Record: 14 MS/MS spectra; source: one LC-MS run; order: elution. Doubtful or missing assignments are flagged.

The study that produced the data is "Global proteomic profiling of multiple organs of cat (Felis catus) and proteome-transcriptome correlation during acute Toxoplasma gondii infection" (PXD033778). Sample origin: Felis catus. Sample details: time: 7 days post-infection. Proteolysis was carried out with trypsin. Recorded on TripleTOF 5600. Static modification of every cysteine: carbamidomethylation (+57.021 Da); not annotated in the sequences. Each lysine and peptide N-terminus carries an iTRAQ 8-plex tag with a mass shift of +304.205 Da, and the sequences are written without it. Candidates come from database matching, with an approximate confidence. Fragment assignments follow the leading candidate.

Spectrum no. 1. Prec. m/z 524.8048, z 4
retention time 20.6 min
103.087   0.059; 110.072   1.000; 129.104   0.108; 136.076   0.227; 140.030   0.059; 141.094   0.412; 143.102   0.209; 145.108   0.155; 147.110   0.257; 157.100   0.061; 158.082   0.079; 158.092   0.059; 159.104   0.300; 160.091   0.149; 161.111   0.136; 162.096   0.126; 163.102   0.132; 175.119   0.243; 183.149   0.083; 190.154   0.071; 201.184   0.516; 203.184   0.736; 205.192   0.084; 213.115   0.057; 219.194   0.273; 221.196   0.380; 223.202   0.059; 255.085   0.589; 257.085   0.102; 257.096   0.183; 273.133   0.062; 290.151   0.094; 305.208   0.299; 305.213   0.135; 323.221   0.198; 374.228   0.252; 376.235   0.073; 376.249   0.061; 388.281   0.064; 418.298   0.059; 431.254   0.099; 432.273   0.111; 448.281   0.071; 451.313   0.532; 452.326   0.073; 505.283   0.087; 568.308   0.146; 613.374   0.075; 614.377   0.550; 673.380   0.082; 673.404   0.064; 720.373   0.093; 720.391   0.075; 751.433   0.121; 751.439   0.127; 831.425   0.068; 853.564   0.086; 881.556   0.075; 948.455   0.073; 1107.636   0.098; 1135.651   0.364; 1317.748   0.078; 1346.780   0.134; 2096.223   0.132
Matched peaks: none
Candidate peptides: unknown

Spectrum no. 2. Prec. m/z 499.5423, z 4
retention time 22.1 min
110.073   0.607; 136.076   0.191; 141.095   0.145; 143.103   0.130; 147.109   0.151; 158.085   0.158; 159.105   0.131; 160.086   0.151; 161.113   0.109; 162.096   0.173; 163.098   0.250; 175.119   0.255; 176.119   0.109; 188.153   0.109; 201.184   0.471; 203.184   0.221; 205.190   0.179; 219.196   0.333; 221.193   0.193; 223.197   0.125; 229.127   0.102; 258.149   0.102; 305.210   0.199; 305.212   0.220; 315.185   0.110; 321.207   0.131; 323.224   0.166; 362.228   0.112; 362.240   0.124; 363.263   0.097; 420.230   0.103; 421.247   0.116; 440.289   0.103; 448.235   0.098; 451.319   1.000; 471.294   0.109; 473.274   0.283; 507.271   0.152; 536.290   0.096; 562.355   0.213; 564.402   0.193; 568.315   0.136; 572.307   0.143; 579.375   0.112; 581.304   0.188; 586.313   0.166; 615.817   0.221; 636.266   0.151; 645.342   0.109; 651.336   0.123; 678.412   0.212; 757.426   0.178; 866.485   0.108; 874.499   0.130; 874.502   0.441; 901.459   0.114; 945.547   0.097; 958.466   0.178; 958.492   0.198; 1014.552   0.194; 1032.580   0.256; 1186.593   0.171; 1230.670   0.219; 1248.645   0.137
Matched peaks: none
Candidate peptides: unknown

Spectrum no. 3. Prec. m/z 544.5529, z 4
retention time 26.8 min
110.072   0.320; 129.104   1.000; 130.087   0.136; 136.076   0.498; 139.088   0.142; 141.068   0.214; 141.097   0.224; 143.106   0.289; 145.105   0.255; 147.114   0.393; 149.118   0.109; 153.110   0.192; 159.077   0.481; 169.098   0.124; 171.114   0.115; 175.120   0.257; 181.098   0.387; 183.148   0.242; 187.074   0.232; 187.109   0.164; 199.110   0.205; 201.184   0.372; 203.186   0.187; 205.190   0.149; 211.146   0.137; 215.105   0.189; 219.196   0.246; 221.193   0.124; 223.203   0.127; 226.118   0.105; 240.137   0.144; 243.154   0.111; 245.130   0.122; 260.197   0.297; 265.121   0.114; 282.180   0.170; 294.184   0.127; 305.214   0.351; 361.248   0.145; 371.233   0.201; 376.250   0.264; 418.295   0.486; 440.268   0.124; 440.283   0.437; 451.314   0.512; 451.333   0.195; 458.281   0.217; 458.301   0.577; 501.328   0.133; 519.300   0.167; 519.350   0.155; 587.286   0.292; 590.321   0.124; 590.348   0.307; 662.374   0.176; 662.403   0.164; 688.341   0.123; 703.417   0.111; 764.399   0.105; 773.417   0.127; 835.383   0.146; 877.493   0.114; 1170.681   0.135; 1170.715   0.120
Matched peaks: none
Candidate peptides: unassigned

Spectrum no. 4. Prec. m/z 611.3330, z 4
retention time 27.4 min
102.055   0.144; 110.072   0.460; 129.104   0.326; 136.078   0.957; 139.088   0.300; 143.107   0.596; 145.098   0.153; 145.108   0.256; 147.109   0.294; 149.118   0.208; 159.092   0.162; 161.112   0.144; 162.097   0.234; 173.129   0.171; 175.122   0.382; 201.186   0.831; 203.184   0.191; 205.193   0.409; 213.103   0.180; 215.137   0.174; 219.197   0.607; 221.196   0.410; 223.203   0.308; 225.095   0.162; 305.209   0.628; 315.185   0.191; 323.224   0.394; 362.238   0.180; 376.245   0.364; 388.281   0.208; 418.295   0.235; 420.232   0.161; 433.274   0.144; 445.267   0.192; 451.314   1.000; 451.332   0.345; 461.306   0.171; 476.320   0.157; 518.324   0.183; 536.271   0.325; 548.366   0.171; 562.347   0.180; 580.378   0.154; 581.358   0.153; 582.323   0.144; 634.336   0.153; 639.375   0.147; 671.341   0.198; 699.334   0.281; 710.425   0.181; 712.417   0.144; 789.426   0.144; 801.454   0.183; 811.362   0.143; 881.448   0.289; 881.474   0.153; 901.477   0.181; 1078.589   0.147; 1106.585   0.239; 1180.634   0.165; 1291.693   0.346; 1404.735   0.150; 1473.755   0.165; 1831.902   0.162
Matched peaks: none
Candidate peptides: unassigned

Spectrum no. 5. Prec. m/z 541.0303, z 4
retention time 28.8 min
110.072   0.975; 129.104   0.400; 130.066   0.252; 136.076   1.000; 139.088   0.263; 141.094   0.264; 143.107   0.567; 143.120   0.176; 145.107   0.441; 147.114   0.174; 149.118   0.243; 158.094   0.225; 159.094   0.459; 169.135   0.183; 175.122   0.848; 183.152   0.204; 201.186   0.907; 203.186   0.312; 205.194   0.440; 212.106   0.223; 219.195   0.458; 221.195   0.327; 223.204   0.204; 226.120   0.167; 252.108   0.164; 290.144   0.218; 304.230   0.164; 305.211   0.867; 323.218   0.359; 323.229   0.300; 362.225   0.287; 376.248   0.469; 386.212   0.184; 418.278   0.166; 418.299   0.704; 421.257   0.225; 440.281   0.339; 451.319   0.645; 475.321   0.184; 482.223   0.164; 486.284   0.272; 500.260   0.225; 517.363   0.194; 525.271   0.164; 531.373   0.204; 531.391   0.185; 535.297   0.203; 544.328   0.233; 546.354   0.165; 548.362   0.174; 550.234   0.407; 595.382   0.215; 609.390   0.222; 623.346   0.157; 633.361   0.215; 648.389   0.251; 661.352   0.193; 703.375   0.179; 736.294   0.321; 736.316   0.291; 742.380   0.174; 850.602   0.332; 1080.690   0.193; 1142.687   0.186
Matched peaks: none
Candidate peptides: no peptide assigned

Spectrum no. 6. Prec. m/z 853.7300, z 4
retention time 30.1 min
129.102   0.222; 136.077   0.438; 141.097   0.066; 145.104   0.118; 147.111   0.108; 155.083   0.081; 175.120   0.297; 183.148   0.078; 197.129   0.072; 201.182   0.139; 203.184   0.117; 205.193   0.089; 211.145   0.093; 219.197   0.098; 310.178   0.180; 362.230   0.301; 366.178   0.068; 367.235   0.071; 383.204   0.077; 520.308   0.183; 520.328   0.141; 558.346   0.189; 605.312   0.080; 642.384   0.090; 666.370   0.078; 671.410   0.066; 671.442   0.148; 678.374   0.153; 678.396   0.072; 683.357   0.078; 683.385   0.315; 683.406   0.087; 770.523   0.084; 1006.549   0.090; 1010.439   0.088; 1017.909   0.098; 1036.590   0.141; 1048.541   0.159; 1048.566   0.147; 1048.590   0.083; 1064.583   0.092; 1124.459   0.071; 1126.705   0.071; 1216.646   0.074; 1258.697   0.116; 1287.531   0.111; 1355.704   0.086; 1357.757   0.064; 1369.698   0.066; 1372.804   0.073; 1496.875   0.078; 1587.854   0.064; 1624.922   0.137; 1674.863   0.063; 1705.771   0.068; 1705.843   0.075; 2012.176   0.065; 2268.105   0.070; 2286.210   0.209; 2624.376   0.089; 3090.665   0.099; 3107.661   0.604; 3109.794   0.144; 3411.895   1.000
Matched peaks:
y1 175.120
y6 683.385
y14 1587.854
y15 1674.863
y21 2286.210
b1 362.230
b3 558.346
b4 671.442
b8 1126.705
b12 1496.875
b13 1624.922
y6-NH3 666.370
y9-NH3 1048.566
y11-NH3 1258.697
y12-NH3 2+ 678.374
y24-H2O 2624.376
parent 3411.895
int PER 383.204
Candidate peptides:
  GPVLVSLRPGSEQLSSQPPLPERPPSLNR (0.90)
PTMs: only the fixed ones
Precursor error: -0.9 ppm
Explained intensity: 40%
Taxon: Felis catus

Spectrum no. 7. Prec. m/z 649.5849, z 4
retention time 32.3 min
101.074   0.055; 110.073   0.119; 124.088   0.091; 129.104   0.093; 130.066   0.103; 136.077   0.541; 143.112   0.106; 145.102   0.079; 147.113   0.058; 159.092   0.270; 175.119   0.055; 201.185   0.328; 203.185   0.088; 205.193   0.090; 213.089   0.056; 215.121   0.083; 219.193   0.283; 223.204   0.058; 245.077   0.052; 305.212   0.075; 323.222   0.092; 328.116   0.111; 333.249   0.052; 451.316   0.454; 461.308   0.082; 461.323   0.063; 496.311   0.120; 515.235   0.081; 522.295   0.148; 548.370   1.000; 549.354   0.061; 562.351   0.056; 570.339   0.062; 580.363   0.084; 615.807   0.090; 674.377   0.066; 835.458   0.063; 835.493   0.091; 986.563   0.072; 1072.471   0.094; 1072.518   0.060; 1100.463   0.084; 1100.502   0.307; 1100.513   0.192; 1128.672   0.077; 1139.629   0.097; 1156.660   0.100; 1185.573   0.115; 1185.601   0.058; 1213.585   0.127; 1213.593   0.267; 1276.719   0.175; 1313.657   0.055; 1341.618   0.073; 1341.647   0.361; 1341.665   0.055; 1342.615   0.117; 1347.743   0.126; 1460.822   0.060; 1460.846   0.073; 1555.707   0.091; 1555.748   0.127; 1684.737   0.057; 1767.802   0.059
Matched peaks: none
Candidate peptides: no confident match

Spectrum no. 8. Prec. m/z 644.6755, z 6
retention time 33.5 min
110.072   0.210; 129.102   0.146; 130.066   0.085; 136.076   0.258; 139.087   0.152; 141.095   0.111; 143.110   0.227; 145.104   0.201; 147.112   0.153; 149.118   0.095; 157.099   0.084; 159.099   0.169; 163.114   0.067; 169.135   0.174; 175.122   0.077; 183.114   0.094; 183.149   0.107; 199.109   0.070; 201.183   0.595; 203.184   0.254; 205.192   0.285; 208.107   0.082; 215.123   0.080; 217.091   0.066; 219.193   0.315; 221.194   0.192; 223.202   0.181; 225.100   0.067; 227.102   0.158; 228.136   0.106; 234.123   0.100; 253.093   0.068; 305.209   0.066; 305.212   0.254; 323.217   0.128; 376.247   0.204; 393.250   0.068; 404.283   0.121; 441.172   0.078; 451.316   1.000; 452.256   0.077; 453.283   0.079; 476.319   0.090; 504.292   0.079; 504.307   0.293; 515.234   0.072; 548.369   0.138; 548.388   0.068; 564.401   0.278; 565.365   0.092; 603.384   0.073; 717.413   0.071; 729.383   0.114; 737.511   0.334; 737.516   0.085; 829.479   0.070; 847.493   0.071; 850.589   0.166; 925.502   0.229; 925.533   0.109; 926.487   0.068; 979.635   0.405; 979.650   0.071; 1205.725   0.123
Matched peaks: none
Candidate peptides: no reliable match

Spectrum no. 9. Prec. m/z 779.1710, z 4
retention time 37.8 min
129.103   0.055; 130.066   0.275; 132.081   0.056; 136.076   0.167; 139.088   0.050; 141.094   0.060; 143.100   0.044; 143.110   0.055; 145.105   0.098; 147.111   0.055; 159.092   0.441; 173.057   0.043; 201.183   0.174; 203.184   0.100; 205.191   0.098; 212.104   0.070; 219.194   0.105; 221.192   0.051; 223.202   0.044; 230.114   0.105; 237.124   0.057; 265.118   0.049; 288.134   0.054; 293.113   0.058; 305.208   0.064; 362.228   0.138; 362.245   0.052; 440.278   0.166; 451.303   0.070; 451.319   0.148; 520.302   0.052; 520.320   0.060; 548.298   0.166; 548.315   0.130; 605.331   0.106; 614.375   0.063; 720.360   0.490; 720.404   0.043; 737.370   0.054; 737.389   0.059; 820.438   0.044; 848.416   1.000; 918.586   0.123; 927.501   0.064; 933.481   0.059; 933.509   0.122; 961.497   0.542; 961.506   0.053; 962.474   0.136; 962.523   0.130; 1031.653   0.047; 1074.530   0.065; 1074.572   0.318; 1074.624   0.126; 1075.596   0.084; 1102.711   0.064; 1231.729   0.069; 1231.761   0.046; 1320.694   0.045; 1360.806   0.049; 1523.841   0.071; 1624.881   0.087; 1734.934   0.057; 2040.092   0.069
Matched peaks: none
Candidate peptides: unassigned

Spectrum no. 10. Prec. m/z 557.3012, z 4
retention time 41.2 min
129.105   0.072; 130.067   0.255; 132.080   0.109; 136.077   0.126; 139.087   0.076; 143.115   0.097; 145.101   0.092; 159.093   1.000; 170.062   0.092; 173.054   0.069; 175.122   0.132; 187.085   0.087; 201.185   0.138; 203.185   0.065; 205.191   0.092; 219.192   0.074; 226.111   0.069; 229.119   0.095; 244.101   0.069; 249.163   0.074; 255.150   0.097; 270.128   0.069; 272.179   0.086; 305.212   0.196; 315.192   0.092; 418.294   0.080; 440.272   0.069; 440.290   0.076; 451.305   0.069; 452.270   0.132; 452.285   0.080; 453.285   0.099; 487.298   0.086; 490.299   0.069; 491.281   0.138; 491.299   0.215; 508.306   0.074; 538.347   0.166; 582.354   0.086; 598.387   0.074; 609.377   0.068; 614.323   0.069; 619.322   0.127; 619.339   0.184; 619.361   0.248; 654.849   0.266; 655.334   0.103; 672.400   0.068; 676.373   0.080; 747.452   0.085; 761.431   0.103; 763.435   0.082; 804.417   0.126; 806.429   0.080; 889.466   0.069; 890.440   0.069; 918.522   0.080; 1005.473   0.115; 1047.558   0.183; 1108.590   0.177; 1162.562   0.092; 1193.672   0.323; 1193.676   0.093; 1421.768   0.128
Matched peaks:
y1 175.122
y10 2+ 654.849
y11 1421.768
b7 918.522
b8-H2O 1047.558
intact tag 305.212
Candidate peptides:
  ASSGTPIFM[Oxidation]FVRGSHRR (0.30)

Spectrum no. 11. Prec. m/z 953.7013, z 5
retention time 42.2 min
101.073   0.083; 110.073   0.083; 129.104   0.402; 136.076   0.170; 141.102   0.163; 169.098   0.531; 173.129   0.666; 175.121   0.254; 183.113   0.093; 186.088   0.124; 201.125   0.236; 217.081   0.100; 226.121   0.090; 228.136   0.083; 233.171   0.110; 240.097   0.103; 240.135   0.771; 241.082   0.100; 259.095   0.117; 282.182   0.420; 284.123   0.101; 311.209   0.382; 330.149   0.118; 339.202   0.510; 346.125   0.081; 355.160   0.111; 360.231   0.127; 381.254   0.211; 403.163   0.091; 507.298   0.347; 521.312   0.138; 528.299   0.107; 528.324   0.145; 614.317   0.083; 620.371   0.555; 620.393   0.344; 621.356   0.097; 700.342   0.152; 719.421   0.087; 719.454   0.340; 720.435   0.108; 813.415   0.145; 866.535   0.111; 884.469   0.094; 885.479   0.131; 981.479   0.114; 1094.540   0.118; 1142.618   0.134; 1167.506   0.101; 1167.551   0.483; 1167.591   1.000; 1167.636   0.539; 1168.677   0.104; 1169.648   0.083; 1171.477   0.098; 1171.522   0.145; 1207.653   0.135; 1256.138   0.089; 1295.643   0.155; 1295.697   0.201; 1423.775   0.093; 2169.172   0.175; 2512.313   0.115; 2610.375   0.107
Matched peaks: none
Candidate peptides: none found

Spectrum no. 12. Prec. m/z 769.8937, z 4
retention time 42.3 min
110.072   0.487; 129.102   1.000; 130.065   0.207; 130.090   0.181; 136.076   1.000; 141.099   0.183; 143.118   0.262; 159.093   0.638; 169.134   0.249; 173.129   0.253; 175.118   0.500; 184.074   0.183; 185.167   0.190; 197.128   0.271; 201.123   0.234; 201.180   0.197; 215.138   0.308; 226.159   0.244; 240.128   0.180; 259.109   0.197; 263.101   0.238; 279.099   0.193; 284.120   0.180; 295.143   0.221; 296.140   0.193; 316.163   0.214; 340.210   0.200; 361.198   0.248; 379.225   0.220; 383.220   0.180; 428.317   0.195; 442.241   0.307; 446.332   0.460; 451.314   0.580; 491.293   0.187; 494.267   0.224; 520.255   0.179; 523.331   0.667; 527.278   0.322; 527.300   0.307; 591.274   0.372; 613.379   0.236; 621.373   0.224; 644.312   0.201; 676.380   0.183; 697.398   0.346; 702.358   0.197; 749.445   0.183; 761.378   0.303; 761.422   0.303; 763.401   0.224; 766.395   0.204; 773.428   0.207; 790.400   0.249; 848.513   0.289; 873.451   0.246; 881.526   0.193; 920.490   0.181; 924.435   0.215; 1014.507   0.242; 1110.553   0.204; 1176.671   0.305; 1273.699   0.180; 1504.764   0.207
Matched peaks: none
Candidate peptides: no confident match

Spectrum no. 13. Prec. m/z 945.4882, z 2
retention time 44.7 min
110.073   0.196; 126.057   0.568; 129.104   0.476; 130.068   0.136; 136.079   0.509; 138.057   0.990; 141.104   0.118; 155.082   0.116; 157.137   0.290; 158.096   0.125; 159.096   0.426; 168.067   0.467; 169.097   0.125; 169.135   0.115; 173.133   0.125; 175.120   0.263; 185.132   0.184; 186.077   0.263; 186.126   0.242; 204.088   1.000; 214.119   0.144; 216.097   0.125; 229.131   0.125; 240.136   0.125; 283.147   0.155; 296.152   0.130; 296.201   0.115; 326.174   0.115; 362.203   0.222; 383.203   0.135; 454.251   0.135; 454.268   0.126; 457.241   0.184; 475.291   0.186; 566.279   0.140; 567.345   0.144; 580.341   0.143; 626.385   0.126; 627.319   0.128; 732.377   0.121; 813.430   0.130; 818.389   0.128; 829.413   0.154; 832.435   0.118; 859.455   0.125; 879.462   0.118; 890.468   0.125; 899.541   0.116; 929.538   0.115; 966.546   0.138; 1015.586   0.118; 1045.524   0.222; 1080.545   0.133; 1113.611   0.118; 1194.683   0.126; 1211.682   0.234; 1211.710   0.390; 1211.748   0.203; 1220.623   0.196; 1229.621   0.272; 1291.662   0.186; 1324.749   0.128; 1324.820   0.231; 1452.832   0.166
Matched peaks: none
Candidate peptides: unassigned

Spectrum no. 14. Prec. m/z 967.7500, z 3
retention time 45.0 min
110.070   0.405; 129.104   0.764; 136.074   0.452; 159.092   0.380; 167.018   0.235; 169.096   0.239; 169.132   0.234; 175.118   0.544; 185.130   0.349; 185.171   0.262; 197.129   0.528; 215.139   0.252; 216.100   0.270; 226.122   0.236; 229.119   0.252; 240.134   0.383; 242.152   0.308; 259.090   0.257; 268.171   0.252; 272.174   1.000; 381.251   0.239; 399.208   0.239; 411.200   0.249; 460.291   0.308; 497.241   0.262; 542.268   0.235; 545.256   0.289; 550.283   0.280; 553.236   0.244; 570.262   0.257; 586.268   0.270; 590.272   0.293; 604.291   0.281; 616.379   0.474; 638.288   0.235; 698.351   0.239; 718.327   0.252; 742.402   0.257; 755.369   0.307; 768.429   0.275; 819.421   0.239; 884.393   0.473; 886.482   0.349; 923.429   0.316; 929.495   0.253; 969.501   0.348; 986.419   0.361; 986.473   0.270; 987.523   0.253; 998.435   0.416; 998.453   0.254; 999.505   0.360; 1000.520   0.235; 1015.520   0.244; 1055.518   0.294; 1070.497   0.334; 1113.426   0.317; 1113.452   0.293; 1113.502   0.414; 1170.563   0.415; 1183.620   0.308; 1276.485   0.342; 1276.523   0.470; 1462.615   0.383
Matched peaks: none
Candidate peptides: not identified